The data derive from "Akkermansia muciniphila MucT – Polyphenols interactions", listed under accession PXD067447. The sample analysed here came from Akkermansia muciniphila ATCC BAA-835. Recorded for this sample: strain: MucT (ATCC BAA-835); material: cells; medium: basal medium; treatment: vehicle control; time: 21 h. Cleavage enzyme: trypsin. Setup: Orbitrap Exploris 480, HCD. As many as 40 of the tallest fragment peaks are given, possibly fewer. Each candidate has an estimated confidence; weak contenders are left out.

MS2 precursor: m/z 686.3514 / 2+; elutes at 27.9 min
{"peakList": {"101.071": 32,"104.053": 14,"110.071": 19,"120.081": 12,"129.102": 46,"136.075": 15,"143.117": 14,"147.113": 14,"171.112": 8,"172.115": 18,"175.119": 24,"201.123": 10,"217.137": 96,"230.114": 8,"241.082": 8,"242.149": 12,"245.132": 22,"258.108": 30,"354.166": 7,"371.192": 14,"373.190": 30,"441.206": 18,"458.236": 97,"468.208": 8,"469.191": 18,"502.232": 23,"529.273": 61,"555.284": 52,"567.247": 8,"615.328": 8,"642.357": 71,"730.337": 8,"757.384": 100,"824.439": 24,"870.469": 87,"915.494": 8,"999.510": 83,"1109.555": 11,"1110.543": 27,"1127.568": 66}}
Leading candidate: MIQELDLAPGER, 0.99
Mods: none
Calculated monoisotopic mass: 1370.6864 Da
Intensity explained: 80%
Bonds covered: 8 of 11
From protein: Calcineurin-like phosphoesterase domain-containing protein (Amuc_1081, B2UR22)
Taxon: Akkermansia muciniphila
Order not shown by the fragments: M1-I2, P9-E11
Peak annotations: 101.071 = imm Q | 104.053 = imm M | 175.119 = y1 | 217.137 = a2 | 230.114 = internal QE-28 | 242.149 = internal IQ | 245.132 = b2 | 258.108 = internal QE | 371.192 = internal IQE | 373.190 = b3 | 441.206 = y4-17 | 458.236 = y4 | 502.232 = b4 | 529.273 = y5 | 555.284 = y10-18^2 | 642.357 = y6 | 730.337 = b6 | 757.384 = y7 | 870.469 = y8 | 999.510 = y9 | 1109.555 = y10-18 | 1110.543 = y10-17 | 1127.568 = y10